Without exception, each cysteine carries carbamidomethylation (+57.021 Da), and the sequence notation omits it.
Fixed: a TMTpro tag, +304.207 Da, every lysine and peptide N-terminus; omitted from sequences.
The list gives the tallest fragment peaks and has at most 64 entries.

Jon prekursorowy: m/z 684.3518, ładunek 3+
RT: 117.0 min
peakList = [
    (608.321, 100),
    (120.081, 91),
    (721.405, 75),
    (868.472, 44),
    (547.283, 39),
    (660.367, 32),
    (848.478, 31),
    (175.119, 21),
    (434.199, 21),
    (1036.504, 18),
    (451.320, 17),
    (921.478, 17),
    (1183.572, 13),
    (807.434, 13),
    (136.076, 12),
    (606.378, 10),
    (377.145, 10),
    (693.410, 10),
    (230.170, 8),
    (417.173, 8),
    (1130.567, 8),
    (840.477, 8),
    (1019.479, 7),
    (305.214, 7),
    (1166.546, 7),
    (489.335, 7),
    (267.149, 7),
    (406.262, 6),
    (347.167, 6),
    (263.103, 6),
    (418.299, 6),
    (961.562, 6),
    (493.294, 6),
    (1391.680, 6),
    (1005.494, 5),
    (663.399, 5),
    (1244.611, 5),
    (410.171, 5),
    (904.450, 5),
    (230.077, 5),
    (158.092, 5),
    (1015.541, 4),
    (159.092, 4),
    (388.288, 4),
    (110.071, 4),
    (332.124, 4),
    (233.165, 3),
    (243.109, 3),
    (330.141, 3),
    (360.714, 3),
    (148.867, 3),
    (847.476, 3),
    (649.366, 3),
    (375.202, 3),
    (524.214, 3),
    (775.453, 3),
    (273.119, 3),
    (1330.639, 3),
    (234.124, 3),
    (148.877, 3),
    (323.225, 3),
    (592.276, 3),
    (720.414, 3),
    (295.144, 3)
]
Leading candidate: TSDIFFDNFIISGDR
Chance of being right: 99%
Modifications: only the fixed ones | Formula: C87[13C]7H140N20[15N]2O29 | Error: +0.2 ppm | Intensity explained: 80% | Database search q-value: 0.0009 | From protein: Calnexin (Canx, P35564) | Position in protein: 431-445 | Protein's organism: Mus musculus | Cleavage: one end was not made by the enzyme | Residues the ladder does not order: G13-D14
Peak annotations: 175.12: y1; 347.17: y3; 434.20: y4; 547.28: y5; 660.37: y6; 807.43: y7; 921.48: y8; 1036.50: y9; 1183.57: y10; 1330.64: y11; 406.26: b1; 493.29: b2; 608.32: b3; 721.41: b4; 868.47: b5; 1015.54: b6; 1130.57: b7; 1244.61: b8; 1391.68: b9; 158.09: y1-NH3; 273.12: y2-NH3; 330.14: y3-NH3; 417.17: y4-NH3; 904.45: y8-NH3; 1019.48: y9-NH3; 1166.55: y10-NH3; 693.41: a4; 840.48: a5; 230.08: DN internal; 263.10: FD internal; 267.15: FF-CO internal; 295.14: FF internal; 375.20: NFI internal; 377.15: FDN internal; 410.17: FFD internal; 524.21: FFDN internal; 120.08: immonium F; 305.21: intact tag

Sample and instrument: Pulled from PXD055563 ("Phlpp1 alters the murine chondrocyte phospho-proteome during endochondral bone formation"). Sample species: Mus musculus. The sample: material: chondrocytes; extract: total protein (unenriched); fraction: 06. The protease used was trypsin. The mass spectrometer was Orbitrap Fusion Lumos.